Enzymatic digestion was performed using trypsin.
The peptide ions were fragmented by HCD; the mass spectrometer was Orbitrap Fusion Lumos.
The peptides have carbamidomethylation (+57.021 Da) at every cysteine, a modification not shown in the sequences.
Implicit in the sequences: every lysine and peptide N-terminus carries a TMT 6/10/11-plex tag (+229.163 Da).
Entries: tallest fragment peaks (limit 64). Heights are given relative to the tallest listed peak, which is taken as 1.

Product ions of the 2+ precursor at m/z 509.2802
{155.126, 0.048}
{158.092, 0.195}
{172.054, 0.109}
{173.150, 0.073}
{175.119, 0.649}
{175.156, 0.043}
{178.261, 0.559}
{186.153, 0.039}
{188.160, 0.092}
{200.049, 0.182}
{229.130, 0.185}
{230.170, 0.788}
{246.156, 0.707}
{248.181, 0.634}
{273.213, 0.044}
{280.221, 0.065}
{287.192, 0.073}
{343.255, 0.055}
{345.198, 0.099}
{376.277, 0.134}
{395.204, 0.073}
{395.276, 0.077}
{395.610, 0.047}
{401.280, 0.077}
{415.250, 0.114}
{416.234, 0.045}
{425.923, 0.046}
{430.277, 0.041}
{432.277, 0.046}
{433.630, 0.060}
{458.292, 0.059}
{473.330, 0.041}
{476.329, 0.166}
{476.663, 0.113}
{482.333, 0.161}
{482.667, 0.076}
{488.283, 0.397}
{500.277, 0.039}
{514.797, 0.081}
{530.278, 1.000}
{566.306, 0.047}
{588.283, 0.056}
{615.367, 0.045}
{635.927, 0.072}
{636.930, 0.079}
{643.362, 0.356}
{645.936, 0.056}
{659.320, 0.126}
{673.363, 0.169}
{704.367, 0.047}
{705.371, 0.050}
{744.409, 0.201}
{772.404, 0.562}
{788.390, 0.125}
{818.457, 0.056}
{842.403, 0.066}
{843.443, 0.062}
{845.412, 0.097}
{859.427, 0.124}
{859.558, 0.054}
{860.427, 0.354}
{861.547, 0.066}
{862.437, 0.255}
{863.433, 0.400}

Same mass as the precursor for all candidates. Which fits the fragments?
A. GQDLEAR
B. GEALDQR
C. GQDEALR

A; GQDLEAR.

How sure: secure
Peak identities: y1-NH3 (158.092) | y1 (175.119) | y2-NH3 (229.130) | tag ion (230.170) | y2 (246.156) | b1 (287.192) | b2 (415.250) | y4 (488.283) | p-H2O++ (500.277) | b3 (530.278) | a4 (615.367) | b4 (643.362) | a5 (744.409) | b5 (772.404) | b6 (843.443)